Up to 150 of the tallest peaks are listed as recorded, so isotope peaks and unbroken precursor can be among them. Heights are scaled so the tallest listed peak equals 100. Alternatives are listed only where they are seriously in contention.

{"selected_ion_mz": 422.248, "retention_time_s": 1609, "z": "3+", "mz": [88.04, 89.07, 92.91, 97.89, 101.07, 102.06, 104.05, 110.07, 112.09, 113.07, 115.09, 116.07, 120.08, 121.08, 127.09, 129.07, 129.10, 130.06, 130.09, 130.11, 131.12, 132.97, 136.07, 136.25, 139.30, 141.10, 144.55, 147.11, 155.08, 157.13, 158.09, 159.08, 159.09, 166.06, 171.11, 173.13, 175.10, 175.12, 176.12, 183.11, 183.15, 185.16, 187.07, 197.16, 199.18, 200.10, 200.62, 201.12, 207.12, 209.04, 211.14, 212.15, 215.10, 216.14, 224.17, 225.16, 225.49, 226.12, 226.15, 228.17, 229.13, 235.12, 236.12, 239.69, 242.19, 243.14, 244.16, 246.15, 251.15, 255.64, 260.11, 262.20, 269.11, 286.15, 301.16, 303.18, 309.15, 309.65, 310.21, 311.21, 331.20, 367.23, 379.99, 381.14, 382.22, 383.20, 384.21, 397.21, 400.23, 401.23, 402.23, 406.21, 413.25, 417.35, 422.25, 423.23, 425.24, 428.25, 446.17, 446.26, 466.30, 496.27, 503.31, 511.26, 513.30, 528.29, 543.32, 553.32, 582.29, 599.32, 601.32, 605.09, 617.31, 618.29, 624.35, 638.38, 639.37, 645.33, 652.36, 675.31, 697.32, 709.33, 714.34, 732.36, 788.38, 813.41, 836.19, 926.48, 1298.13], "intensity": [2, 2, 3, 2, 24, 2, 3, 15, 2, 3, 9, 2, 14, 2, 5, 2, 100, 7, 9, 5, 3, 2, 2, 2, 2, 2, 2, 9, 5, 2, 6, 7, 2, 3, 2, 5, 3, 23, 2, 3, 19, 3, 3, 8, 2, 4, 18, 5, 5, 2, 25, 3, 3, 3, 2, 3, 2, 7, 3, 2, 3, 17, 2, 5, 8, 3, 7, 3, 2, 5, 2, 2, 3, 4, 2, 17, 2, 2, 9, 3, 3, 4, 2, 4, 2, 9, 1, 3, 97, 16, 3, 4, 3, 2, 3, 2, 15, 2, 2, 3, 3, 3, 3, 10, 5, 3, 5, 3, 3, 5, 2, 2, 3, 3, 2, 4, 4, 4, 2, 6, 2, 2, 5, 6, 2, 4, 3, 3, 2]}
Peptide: LKPLVDAQPGAR (confidence 98%)
Chemical formula: C56H97N17O16 | Calculated mass: 1263.7299 Da | Protein: Plastocyanin-like domain-containing protein (NITMOv2_4529, A0A0K2GIY6) | Organism: Nitrospira moscoviensis | Precursor neutral mass: 1263.722 Da
Interpreted peaks: 88.04: imm. D, 101.07: imm. Q, 112.09: imm. R-NH3, 158.09: y1-NH3, 175.12: y1, 176.12: y1 isotope, 200.62: y4++, 201.12: y4++ isotope, 224.17: b2-H2O, 225.16: b2-NH3, 226.12: int PGA, 229.13: y2-NH3, 242.19: b2, 246.15: y2, 286.15: y3-NH3, 303.18: y3, 310.21: int PLV, 382.22: y4-H2O, 383.20: y4-NH3, 400.23: y4, 401.23: y4 isotope, 425.24: int PLVD, 496.27: int PLVDA, 511.26: y5-NH3, 528.29: y5, 582.29: y6-NH3, 599.32: y6, 697.32: y7-NH3, 714.34: y7, 813.41: y8

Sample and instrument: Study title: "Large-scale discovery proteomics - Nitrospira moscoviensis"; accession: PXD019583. The material is from Nitrospira moscoviensis. The sample: run type: fraction series; strain: M-1; genome: NZ_CP011801.1; material: cells; medium: NOB mineral salts medium with nitrite; setting: membrane bioreactor, steady state; extract: soluble protein fraction, high pH reversed-phase fractionated; fraction: high pH fraction 4. Enzyme used for proteolysis: trypsin. Instrument of acquisition: Q Exactive.